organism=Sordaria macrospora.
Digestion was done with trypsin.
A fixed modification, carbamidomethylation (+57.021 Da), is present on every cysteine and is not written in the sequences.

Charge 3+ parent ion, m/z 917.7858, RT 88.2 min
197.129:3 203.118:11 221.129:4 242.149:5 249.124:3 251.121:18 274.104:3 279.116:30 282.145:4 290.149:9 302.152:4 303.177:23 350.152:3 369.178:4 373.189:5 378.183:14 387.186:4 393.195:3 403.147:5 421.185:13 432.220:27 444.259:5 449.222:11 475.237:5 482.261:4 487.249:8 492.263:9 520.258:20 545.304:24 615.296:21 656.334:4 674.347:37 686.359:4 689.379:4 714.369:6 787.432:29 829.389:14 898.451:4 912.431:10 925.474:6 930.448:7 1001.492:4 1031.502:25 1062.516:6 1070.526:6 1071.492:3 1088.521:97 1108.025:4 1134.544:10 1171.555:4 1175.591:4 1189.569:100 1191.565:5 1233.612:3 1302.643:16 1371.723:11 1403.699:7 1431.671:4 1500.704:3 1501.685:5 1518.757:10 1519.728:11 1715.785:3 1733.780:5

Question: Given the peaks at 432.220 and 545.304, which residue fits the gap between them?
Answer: The gap is 113.084, which matches leucine or isoleucine (L/I), residue mass 113.084.

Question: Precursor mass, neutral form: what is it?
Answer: Take the m/z, subtract 1.00728, multiply what remains by 3, and you get 2750.336 Da.

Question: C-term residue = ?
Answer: Arginine (R).

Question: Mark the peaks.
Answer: y2 = 303.177; y3 = 432.220; y4 = 545.304; y5 = 674.347; y6 = 787.432; y8 = 1031.502; y9 = 1088.521; y10 = 1189.569; y11 = 1302.643; y12 = 1403.699; b2 = 279.116; b3 = 378.183; b4 = 449.222; b5 = 520.258; b11 = 1134.544; b12 = 1233.612; y5-H2O = 656.334; y9-NH3 = 1071.492; y10-H2O = 1171.555; y13-H2O = 1500.704; y15-NH3 = 1715.785; y20-NH3^2 = 1108.025; b14-H2O = 1431.671; a2 = 251.121; a5 = 492.263; internal VAA = 242.149; internal TGD = 274.104; internal MVA = 302.152; internal MVAA = 373.189; internal PTTS = 387.186; internal TGDE = 403.147; internal PTTSID = 615.296

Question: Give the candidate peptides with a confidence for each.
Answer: FMVAAPTTSIDVDTLTGDEIEIEQR, probability 0.99

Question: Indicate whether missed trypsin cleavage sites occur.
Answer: No, none.

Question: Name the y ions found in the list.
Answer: y2, y3, y4, y5, y6, y8, y9, y10, y11 and y12.